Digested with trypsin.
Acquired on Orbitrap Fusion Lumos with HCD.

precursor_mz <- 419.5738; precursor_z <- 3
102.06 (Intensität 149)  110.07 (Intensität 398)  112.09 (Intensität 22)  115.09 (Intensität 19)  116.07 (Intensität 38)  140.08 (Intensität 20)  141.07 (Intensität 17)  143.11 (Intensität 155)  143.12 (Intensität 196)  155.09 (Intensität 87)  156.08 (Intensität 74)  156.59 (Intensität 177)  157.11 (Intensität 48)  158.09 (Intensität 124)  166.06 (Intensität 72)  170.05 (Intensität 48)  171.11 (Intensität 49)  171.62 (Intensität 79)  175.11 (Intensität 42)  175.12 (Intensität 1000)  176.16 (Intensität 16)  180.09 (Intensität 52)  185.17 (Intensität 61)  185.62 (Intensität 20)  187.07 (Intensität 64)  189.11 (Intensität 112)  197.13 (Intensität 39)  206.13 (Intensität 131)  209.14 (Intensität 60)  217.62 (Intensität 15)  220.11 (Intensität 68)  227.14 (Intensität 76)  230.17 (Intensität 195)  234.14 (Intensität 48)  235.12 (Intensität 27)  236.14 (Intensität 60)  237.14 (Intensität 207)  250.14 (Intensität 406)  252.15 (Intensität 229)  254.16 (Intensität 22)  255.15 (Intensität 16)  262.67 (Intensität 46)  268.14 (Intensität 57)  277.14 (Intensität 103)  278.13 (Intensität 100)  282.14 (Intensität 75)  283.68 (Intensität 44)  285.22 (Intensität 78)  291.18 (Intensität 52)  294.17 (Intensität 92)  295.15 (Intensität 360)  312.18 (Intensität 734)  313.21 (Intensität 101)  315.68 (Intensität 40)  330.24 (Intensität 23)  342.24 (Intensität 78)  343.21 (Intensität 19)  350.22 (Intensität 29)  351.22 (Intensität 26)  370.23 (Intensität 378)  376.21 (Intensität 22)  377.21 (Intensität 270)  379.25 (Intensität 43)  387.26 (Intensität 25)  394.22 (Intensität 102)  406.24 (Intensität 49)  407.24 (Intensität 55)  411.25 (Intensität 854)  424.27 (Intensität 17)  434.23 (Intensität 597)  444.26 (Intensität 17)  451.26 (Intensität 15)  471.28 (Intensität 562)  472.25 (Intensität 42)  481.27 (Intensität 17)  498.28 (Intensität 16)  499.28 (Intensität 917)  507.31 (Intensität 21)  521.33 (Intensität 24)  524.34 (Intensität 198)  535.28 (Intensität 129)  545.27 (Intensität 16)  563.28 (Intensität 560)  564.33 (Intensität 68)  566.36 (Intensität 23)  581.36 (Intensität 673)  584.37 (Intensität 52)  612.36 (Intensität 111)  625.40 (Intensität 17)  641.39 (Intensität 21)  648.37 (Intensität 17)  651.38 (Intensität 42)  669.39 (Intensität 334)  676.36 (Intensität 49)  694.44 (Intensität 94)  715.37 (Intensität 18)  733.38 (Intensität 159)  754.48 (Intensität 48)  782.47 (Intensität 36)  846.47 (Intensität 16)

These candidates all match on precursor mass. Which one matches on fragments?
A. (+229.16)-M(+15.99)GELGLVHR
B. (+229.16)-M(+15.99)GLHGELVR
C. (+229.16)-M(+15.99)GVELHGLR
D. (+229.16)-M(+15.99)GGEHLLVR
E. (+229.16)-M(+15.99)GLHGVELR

The peptide is (+229.16)-M(+15.99)GELGLVHR (A). The number of matched b and y ions is 16 for A, 3 for B, 3 for C, 3 for D and 3 for E.

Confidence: 99%
Labelled peaks:
imm(E): 102.06
imm(H): 110.07
imm(R-17): 112.09
int(LG-28): 143.12
y2(2+): 156.59
y1-18: 157.11
y1-17: 158.09
int(LG): 171.11
y1: 175.12
int(GE): 187.07
y3(2+): 206.13
int(VH-28): 209.14
intact tag: 230.17
int(VH): 237.14
y4(2+): 262.67
y5(2+): 291.18
y2-18: 294.17
y2-17: 295.15
y2: 312.18
int(LVH): 350.22
b2-64: 370.23
b1: 377.21
y3-17: 394.22
a2: 406.24
int(GLVH): 407.24
y3: 411.25
b2: 434.23
b3-64: 499.28
y4-17: 507.31
y4: 524.34
a3: 535.28
b3-18: 545.27
b3: 563.28
y5-17: 564.33
y5: 581.36
b4-64: 612.36
a4: 648.37
b5-64: 669.39
b4: 676.36
y6: 694.44
b5-18: 715.37
b5: 733.38
b6-64: 782.47
b6: 846.47